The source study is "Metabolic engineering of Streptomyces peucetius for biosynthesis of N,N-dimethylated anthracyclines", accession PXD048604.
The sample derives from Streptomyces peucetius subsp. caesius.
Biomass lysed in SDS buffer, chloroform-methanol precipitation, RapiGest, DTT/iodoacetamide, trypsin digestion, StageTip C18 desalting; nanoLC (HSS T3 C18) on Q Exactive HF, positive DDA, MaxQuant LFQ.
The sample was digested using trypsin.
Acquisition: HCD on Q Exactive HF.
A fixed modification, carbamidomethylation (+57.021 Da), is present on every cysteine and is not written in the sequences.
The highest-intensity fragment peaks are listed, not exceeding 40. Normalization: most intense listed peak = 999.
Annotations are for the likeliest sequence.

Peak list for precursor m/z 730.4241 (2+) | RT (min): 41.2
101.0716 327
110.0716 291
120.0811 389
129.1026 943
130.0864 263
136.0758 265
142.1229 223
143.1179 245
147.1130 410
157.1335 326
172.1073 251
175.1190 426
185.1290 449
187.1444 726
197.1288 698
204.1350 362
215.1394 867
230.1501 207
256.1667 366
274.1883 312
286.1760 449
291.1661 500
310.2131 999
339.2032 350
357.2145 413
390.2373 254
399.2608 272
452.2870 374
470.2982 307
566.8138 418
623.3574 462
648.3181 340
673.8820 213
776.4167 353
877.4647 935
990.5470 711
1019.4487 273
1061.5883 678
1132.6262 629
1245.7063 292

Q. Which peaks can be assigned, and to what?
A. 129.1026 = y1-H2O | 130.0864 = y1-NH3 | 147.1130 = y1 | 157.1335 = internal-LA-CO | 185.1290 = internal-LA | 187.1444 = a2 | 197.1288 = b2-H2O | 204.1350 = y2 | 215.1394 = b2 | 230.1501 = internal-TK | 256.1667 = internal-LAA | 286.1760 = internal-TLA | 291.1661 = y3 | 310.2131 = b3-H2O | 357.2145 = internal-TLAA | 390.2373 = y4 | 399.2608 = b4 | 452.2870 = b5-H2O | 470.2982 = b5 | 566.8138 = y11++ | 623.3574 = y12++ | 648.3181 = y6 | 673.8820 = y13++ | 776.4167 = y7 | 877.4647 = y8 | 990.5470 = y9 | 1061.5883 = y10 | 1132.6262 = y11 | 1245.7063 = y12

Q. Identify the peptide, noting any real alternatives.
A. LTLAAITKEEVSGK
Confidence in the match: 0.99
Not ruled out: nothing close

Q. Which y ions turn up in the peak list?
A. y1, y2, y3, y4, y6, y7, y8, y9, y10, y11, y12 and y13.

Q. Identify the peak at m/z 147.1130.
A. Assignment for m/z 147.1130: y1, i.e. the last residue (K), charge 1+.